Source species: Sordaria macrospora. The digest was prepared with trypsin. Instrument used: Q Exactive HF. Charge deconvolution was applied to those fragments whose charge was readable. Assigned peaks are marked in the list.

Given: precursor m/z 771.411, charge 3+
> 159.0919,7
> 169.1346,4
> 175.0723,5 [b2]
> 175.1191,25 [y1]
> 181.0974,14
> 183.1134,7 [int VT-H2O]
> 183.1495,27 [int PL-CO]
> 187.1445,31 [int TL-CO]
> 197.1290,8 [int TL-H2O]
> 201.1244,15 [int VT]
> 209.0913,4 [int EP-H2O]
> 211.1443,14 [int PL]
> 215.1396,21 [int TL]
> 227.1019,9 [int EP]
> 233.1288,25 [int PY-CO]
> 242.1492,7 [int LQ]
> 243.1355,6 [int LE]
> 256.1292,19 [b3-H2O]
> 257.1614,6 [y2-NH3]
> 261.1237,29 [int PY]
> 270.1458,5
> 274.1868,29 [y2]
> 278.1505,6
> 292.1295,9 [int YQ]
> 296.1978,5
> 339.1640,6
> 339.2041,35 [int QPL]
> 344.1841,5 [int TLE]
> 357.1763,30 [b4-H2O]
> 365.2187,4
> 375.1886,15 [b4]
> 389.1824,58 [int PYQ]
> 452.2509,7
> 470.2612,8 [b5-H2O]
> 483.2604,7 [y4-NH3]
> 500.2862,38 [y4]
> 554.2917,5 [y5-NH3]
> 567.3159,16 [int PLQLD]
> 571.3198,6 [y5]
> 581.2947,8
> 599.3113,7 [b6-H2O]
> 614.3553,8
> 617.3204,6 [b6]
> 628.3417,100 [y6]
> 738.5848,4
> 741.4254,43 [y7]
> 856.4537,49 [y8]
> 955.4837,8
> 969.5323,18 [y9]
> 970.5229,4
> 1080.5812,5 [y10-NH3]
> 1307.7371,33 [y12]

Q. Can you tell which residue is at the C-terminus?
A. It is arginine (R).

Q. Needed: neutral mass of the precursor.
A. Mass (neutral) 2311.211 Da, computed as (m/z − 1.00728) × 3.

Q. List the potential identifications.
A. SSVTLEPYQPLQLDIGAPEVR
Posterior probability: 0.99

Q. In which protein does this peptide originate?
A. ubiquitinyl hydrolase 1 (SMACR_12609, A0A8S8ZXM1), residues 742 to 762.

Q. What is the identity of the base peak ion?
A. m/z 628.3417 is labelled y6, which refers to the last 6 residues (GAPEVR), charge 1+.